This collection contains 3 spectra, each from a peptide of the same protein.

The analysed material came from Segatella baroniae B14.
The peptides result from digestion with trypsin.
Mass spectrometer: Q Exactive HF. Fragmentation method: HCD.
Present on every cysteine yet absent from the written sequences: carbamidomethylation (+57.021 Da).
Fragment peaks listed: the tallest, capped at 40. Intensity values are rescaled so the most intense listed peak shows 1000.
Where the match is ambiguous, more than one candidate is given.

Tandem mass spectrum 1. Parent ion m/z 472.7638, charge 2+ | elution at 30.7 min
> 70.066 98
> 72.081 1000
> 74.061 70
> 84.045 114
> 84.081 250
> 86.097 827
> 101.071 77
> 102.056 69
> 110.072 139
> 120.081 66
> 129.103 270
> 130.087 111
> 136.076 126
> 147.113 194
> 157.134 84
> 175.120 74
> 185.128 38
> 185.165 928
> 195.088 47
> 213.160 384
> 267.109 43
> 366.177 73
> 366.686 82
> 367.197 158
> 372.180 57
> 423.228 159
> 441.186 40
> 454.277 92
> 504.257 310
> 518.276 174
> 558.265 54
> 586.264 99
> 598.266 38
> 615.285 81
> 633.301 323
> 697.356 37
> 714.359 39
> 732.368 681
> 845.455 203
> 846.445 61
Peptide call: VLVEHGYK
Reliability: 99%
Also possible: none
Interpreted peaks:
  72.081 imm V
  84.045 imm E-H2O
  84.081 imm K-NH3
  86.097 imm L/I
  102.056 imm E
  110.072 imm H
  129.103 y1-H2O
  130.087 y1-NH3
  136.076 imm Y
  147.113 y1
  185.165 a2
  195.088 internal HG
  213.160 b2
  267.109 internal EH
  366.177 internal VEH
  366.686 y6 2+
  367.197 y3
  423.228 y7 2+
  504.257 y4
  615.285 y5-H2O
  633.301 y5
  714.359 y6-H2O
  732.368 y6
  845.455 y7

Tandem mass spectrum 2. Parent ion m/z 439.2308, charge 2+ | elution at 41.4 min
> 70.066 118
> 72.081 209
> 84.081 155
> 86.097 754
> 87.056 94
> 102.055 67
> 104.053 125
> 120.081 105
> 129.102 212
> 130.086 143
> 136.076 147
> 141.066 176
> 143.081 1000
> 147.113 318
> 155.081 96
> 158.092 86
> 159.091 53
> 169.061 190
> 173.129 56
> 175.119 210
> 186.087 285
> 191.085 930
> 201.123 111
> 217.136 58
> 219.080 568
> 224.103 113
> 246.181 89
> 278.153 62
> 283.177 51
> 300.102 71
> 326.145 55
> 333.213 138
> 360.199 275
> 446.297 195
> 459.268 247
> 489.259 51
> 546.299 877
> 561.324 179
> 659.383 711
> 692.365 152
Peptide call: SMLSVGQR
Reliability: 99%
Also possible: none
Interpreted peaks:
  72.081 imm V
  86.097 imm L/I
  104.053 imm M
  158.092 y1-NH3
  173.129 internal LS-CO
  175.119 y1
  191.085 a2
  201.123 internal LS
  219.080 b2
  360.199 y3
  459.268 y4
  546.299 y5
  659.383 y6
Probable second peptide in the scan: ANMDLSVK (2+, m/z 439.23): y1 147.113, b2 186.087, y2 246.181, y3 333.213, y4 446.297, y5 561.324, y6 692.365

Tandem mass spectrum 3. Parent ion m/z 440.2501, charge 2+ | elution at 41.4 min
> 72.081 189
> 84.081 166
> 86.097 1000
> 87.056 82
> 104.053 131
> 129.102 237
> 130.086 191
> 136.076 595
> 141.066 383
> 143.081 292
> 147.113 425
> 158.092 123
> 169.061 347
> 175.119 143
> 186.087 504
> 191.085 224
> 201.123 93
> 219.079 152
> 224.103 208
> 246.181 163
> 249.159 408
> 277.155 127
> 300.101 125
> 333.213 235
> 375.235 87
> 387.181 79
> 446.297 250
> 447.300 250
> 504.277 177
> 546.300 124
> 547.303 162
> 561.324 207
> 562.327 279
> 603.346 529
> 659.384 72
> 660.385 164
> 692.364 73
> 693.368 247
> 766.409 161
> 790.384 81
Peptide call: IYVETVR
Reliability: 99%
Also possible: none
Interpreted peaks:
  72.081 imm V
  86.097 imm L/I
  136.076 imm Y
  158.092 y1-NH3
  175.119 y1
  249.159 a2
  277.155 b2
  375.235 y3
  504.277 y4
  603.346 y5
  766.409 y6
Probable second peptide in the scan: ANMDLSVK (2+, m/z 439.23): y1 147.113, b2 186.087, y2 246.181, y3 333.213, y4 446.297, y5 561.324, y6 692.364

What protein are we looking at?
Carbamoyl-phosphate synthase, large subunit (carB, D8DWH5).

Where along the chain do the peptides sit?
IYVETVR (803-809), SMLSVGQR (932-939), VLVEHGYK (964-971).

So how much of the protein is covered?
The covered part amounts to 23 of 1075 residues (2%).